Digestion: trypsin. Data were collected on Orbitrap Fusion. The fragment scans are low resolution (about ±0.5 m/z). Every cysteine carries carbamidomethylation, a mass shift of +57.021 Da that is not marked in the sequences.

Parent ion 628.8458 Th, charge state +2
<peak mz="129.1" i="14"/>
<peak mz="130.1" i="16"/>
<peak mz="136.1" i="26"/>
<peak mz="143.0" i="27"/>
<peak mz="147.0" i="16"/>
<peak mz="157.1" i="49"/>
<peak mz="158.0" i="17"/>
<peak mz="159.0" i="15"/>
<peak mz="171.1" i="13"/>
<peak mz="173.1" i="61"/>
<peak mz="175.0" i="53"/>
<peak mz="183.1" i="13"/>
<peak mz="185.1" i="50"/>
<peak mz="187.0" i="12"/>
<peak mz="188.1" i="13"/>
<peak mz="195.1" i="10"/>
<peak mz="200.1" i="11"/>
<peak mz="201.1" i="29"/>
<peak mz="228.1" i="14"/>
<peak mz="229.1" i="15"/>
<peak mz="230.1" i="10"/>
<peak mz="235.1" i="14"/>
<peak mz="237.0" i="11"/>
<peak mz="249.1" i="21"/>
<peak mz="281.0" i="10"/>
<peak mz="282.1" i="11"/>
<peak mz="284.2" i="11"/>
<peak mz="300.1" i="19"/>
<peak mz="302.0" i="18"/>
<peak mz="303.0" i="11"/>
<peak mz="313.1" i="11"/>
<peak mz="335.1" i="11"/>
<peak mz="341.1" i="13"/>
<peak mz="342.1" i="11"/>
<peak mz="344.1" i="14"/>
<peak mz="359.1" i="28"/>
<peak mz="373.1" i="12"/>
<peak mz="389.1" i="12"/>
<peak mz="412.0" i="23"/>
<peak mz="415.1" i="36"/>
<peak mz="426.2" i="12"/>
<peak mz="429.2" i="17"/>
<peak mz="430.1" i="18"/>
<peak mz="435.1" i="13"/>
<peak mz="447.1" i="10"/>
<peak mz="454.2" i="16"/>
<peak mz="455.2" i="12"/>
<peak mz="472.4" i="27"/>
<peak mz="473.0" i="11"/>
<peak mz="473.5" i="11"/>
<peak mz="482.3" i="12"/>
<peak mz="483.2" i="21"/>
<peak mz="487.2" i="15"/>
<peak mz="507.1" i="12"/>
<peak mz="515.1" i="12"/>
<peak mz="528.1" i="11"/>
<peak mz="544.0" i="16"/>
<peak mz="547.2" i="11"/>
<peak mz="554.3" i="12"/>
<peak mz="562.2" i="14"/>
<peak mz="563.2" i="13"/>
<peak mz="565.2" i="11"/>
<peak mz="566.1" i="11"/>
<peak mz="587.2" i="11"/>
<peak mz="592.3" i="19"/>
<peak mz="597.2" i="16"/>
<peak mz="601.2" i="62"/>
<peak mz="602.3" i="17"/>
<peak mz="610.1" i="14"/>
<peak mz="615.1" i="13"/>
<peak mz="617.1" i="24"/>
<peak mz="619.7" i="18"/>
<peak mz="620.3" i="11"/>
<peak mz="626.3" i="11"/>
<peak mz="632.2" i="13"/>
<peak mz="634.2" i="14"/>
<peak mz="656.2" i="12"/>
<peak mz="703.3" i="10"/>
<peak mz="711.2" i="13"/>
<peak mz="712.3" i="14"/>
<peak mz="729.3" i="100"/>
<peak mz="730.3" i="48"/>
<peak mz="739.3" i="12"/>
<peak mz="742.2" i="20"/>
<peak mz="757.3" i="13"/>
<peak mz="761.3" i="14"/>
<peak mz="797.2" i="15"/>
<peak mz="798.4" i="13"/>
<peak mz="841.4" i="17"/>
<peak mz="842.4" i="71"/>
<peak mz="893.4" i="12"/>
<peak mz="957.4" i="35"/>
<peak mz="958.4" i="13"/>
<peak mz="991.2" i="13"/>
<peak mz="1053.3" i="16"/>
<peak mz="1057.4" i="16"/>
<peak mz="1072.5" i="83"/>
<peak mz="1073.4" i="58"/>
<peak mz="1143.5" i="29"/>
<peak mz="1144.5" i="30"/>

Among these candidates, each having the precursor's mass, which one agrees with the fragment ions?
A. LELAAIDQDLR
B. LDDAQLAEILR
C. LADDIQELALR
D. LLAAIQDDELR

C: LADDIQELALR. Matched ions (b and y): 2 for A, 9 for B, 14 for C and 4 for D.

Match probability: 99%
Marked peaks: {"a2": 157.1, "y1": 175.0, "b2": 185.1, "b3-H2O": 282.1, "b3": 300.1, "y3-H2O": 341.1, "y3": 359.1, "b4": 415.1, "y4-H2O": 454.2, "y4": 472.4, "y5": 601.2, "y5 iso1": 602.3, "precursor-H2O^2": 619.7, "b6": 656.2, "y6-NH3": 712.3, "y6": 729.3, "y6 iso1": 730.3, "y7": 842.4, "y8": 957.4, "y8 iso1": 958.4, "y9": 1072.5, "y9 iso1": 1073.4, "y10": 1143.5}